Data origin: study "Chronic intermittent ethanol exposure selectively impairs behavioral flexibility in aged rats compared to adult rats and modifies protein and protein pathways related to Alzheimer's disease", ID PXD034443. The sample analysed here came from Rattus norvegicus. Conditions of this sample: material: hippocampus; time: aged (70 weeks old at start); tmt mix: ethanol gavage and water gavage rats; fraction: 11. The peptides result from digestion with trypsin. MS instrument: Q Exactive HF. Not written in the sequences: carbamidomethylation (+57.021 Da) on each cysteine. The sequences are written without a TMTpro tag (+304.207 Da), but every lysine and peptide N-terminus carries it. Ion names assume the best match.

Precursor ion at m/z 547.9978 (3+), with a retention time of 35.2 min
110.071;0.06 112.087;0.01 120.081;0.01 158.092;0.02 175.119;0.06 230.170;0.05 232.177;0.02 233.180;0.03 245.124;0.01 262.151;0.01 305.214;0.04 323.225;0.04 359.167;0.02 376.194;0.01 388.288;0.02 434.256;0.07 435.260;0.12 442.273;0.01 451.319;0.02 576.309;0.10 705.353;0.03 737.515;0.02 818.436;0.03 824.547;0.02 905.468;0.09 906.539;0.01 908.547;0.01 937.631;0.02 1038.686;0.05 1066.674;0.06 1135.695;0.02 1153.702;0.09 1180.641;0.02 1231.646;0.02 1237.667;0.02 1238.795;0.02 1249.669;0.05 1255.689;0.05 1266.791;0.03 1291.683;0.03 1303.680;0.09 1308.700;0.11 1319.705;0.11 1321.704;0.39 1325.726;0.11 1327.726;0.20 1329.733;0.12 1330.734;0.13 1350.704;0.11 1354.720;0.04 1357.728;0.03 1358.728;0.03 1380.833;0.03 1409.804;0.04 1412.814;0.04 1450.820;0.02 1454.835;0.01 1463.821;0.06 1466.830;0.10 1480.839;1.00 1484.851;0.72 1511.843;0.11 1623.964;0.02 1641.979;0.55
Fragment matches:
mz,ion
175.119,y1
262.151,y2
376.194,y3
576.309,y5
705.353,y6
818.436,y7
905.468,y8
737.515,b1
824.547,b2
937.631,b3
1066.674,b4
1153.702,b5
1266.791,b6
1380.833,b7
158.092,y1-NH3
245.124,y2-NH3
359.167,y3-NH3
1135.695,b5-H2O
1038.686,a4
1238.795,a6
1641.979,precursor
112.087,imm. R-NH3
305.214,whole tag
Sequence: KSLESINSR
Reliability: 0.90
Close rivals: -
Formula: C58[13C]14H126N16[15N]4O22
Theoretical neutral mass: 1640.9707 Da
Error: +0.6 ppm
Bonds covered: 8 of 8
Measured neutral mass: 1640.972 Da
Stretches of unproven order: none